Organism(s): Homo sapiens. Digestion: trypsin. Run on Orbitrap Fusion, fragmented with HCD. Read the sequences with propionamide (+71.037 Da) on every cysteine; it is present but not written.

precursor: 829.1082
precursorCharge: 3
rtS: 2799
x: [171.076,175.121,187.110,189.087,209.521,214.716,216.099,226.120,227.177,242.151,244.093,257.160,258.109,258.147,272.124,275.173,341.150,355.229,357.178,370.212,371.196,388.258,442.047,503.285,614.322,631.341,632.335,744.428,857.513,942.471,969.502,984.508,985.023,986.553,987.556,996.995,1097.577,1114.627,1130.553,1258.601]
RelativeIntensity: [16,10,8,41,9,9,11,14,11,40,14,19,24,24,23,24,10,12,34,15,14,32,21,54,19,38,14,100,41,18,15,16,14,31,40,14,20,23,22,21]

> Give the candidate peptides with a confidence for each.
  STTDNDVRIQQLQEILQDLQK (99%)

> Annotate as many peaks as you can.
y2+ +QK: 275.173
y3+ +L: 388.258
y4+ +D: 503.285
y5+ +Q: 631.341
y6+ +L: 744.428
y7+ +I: 857.513
y8+ +E: 986.553
y9+ +Q: 1114.627
b2+ +ST: 189.087
b10+: 1130.553
b11+ +Q: 1258.601
y2-H2O+: 257.160
y2-NH3+: 258.147
y5-NH3+: 614.322
y9-NH3+: 1097.577
b2-H2O+: 171.076
b3-H2O+: 272.124
int QD-CO: 216.099
int IL: 227.177
int IQ: 242.151
int QD: 244.093
int QE: 258.109
int LQD: 357.178
int IQQ: 370.212
int LQE: 371.196